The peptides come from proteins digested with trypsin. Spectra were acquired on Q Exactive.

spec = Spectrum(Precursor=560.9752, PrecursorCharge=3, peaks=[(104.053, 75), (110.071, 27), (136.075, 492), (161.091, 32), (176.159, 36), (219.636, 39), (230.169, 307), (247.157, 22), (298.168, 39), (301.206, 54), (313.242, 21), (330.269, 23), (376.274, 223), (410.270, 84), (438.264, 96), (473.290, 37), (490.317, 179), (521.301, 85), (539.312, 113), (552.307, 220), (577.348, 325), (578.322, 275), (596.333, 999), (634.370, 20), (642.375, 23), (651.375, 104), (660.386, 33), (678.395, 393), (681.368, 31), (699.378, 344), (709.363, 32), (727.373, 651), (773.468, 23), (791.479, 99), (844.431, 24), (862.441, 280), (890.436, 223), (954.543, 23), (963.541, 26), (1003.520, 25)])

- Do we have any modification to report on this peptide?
  Yes, report a TMT 6/10/11-plex tag on the N-terminus and a TMT 6/10/11-plex tag on K11.

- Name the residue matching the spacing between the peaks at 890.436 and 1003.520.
  Gap: 113.084 | Match: leucine or isoleucine (L/I) | Residue mass: 113.084

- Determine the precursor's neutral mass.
  First m/z − 1.00728, then × 3: 1679.904 Da.

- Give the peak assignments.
  b4 (596.333) | b5 (727.373) | imm Y (136.075) | y4 (678.395) | a5 (699.378) | y3 (577.348) | whole tag (230.169) | a6 (862.441) | b4-H2O (578.322) | y1 (376.274) | b6 (890.436) | y2 (490.317) | b3 (539.312) | y5 (791.479) | b2 (438.264) | b3-H2O (521.301) | a2 (410.270) | imm M (104.053) | b1 (301.206) | b2²⁺ (219.636) | y2-NH3 (473.290) | y4-H2O (660.386) | b5-H2O (709.363) | imm H (110.071) | b7 (1003.520) | y5-H2O (773.468) | y6 (954.543)

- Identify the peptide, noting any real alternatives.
  [TMT6plex]-AHTGMYLTSNK[TMT6plex]
Probability: 99%
Other candidates: none in contention